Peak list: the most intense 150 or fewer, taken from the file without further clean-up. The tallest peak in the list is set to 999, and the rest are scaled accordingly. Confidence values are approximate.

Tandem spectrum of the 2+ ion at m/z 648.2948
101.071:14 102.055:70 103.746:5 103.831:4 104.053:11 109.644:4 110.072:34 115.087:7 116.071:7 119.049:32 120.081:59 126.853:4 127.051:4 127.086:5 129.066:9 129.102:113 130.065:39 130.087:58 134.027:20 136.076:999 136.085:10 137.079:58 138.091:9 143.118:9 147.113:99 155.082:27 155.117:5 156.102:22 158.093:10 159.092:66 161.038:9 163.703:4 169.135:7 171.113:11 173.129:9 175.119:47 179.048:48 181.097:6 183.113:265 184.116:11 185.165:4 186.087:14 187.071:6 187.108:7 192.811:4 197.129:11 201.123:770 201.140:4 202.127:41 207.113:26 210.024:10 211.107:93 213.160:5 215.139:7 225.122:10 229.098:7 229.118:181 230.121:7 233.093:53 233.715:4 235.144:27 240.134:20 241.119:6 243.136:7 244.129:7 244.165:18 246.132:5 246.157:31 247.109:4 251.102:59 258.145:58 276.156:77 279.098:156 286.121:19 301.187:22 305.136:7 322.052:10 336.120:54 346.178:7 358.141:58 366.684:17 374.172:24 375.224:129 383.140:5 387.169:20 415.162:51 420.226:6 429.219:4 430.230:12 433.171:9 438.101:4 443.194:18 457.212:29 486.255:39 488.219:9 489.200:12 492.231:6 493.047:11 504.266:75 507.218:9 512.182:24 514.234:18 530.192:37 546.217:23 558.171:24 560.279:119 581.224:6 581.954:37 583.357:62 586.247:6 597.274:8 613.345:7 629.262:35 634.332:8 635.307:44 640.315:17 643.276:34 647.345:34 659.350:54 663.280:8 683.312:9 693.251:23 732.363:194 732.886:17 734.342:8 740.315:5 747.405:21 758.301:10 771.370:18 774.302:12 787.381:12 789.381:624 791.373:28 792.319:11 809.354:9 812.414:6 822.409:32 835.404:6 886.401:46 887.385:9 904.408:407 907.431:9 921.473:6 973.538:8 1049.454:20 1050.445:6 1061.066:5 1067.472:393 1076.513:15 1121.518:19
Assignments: a1 at 102.055; Imm-M at 104.053; int(GP-CO) at 127.086; y1-H2O at 129.102; y1-NH3 at 130.087; Imm-Y at 136.076; Imm-Y isotope at 137.079; y1 at 147.113; int(GP) at 155.082; a2 at 201.123; a2 isotope at 202.127; b2-H2O at 211.107; b2 at 229.118; b2 isotope at 230.121; int(YD-CO) at 251.102; y2-H2O at 258.145; y2 at 276.156; int(YD) at 279.098; int(GPM) at 286.121; int(YDG) at 336.120; int(PME) at 358.141; y6^2+ at 366.684; b3-H2O at 374.172; y3 at 375.224; int(GPME) at 415.162; int(YDGP) at 433.171; int(PMEV) at 457.212; y4-H2O at 486.255; b4-H2O at 489.200; y4 at 504.266; b5-H2O at 546.217; y5 at 635.307; b6-H2O at 643.276; y6 at 732.363; y7-H2O at 771.370; y7 at 789.381; b7 at 792.319; y8-H2O at 886.401; y8-NH3 at 887.385; y8 at 904.408; y9-H2O at 1049.454; y9-NH3 at 1050.445; y9 at 1067.472
Sequence: EVYDGPMEVEK, 99%
Monoisotopic mass: 1294.5751 Da
Precursor mass error: -0.1 ppm
Species: Trypanosoma brucei
Order taken from the database: E1-V2

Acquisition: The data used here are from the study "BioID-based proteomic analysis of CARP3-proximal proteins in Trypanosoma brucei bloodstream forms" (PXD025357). Species of origin: Trypanosoma brucei. Digested with trypsin. MS instrument: Q Exactive. Multiply charged fragments may be listed at their singly charged m/z, since the data were charge-deconvoluted.